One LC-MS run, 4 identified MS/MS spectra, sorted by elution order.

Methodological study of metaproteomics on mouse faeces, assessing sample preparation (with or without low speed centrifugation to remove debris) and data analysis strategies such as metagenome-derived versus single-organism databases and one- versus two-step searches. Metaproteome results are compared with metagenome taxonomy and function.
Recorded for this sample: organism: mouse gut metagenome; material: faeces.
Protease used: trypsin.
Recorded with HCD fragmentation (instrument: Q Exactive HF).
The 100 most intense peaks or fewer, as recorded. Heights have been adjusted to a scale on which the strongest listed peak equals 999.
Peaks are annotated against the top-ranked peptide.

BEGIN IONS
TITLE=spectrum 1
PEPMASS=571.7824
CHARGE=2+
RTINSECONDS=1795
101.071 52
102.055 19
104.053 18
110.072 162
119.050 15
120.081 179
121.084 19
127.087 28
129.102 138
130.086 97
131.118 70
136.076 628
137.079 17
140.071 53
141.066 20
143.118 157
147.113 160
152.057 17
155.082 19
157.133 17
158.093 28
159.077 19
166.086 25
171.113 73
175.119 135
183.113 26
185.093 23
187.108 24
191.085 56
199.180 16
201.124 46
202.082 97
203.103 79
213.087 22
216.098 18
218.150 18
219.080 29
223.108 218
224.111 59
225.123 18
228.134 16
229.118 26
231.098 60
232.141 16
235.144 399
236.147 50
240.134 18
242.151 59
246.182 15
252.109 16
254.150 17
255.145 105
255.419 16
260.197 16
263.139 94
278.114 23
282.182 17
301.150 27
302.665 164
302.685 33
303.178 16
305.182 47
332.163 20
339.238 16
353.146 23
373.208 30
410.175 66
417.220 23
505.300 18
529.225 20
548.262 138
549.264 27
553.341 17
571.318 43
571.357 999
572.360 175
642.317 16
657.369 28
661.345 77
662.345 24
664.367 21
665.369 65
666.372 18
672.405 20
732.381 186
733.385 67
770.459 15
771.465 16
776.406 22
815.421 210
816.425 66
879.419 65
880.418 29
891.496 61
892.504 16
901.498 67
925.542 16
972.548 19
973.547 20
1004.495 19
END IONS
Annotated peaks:
y1	175.12
y3	303.18
y4	417.22
y5	548.26
y6	661.35
y7	732.38
y8	879.42
b2	263.14
b3	410.18
y1-NH3	158.09
y8-CH4SO	815.42
a2	235.14
internal M(+15.99)AL	332.16
imm(M)	104.05
imm(Y)	136.08
imm(Y) isotope	137.08
a2 isotope	236.15
y5 isotope	549.26
y6 isotope	662.35
y7 isotope	733.39
y8-CH4SO isotope	816.43
y8 isotope	880.42
Peptide: YVM(+15.99)ALMNGAR isolated at M+1
Reliability: confident

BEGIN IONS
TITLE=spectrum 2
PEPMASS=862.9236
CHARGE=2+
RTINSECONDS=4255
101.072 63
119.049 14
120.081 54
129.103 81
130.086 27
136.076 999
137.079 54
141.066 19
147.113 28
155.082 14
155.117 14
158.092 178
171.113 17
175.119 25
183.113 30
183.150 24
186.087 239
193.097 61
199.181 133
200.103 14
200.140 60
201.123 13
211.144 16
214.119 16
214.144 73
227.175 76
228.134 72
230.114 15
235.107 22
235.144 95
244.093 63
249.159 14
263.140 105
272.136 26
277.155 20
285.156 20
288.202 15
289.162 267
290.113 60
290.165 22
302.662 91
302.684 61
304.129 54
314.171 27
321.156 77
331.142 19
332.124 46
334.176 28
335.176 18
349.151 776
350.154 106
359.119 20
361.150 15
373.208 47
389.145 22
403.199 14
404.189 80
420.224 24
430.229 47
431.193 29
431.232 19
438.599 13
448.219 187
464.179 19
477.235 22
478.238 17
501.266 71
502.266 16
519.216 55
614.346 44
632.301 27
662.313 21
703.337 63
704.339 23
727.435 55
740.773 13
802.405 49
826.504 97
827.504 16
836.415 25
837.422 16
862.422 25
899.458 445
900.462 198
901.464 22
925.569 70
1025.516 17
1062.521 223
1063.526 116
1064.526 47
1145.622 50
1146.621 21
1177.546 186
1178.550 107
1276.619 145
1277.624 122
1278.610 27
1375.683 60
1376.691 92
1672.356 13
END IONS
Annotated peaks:
y1	175.12
y2	289.16
y3	404.19
y4	519.22
y5	632.30
y6	703.34
y7	802.41
y8	899.46
y9	1062.52
y10	1177.55
y11	1276.62
y12	1375.68
b2	186.09
b3	349.15
b4	448.22
b6	662.31
y2-NH3	272.14
b3-H2O	331.14
b3-NH3	332.12
b4-NH3	431.19
a2	158.09
a3	321.16
a4	420.22
prec++	862.42
internal VA	171.11
internal AY	235.11
internal YV-CO	235.14
internal YV	263.14
internal VVD	314.17
internal AYV	334.18
internal YPVA	431.23
internal YVVD	477.24
imm(Y)	136.08
imm(Y) isotope	137.08
y2 isotope	290.17
b3 isotope	350.15
y6 isotope	704.34
y8 isotope	900.46
y8 2nd isotope	901.46
y9 isotope	1063.53
y9 2nd isotope	1064.53
y10 isotope	1178.55
y11 isotope	1277.62
y12 isotope	1376.69
Peptide: NAYVVDYPVALDDNR isolated at M+1
Reliability: confident

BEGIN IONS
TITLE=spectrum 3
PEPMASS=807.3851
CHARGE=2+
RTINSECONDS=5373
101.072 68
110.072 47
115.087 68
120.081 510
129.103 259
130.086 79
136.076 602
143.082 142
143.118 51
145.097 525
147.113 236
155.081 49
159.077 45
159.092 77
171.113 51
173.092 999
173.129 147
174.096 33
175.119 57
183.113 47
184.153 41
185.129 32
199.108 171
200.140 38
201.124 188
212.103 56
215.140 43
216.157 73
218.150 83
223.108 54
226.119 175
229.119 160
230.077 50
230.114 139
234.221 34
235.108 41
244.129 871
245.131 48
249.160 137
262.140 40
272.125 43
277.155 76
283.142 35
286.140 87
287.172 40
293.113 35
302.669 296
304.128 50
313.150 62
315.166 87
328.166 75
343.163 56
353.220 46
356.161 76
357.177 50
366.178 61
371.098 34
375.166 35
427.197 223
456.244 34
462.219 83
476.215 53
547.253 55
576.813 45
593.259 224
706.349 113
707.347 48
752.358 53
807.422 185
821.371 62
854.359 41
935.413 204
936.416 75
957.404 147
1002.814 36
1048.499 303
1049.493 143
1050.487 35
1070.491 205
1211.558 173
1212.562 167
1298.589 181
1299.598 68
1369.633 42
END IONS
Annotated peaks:
y1	147.11
y2	218.15
y4	462.22
y5	593.26
y6	706.35
y7	821.37
y8	935.41
y9	1048.50
y10	1211.56
y12	1369.63
b2	173.09
b3	244.13
y1-H2O	129.10
y1-NH3	130.09
y2-H2O	200.14
y2-NH3	201.12
b2-H2O	155.08
b3-H2O	226.12
b4-H2O	313.15
b6-H2O	547.25
a2	145.10
internal AA-CO	115.09
internal AA	143.08
internal AS	159.08
internal AAS-H2O	212.10
internal DI	229.12
internal ND	230.08
internal AAS	230.11
internal AY	235.11
internal IM	245.13
internal YI-CO	249.16
internal YI	277.16
internal IND	343.16
internal INDI	456.24
imm(Y)	136.08
b2 isotope	174.10
y6 isotope	707.35
y8 isotope	936.42
y9 isotope	1049.49
y9 2nd isotope	1050.49
y10 isotope	1212.56
Peptide: TAASAYINDIMDEAK isolated at M+1
Reliability: probable
Could also be: TAAASYINDIMDEAK isolated at M+1 - unlikely
The peaks leave doubt about the order of one residue pair.

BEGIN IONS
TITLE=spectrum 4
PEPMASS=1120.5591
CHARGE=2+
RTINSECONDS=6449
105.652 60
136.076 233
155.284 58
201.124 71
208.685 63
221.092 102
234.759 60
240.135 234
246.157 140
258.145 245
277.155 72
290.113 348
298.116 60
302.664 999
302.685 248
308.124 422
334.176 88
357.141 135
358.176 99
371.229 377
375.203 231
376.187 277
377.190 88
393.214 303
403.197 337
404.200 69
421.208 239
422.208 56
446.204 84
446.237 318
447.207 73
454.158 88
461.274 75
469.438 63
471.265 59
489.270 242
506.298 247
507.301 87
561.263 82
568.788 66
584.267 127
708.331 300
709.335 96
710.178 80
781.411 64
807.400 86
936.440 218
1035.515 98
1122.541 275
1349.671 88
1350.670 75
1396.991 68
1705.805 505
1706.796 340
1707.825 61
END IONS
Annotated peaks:
y2	246.16
y3	375.20
y4	446.24
y5	561.26
y6	708.33
y7	807.40
y8	936.44
y9	1035.52
y10	1122.54
y12	1349.67
y16	1705.81
b2	221.09
b3	308.12
b4	421.21
y3-NH3	358.18
b3-H2O	290.11
b4-H2O	403.20
a4	393.21
internal SL	201.12
internal GSL-H2O	240.14
internal GSL	258.15
internal PGSD	357.14
internal GSLL	371.23
internal EVF	376.19
internal PGSDNL	584.27
imm(Y)	136.08
internal EVF isotope	377.19
b4-H2O isotope	404.20
b4 isotope	422.21
y6 isotope	709.34
y12 isotope	1350.67
y16 isotope	1706.80
Peptide: YGSLLPGSDNLSVEVFDAEAR isolated at M+1
Reliability: confident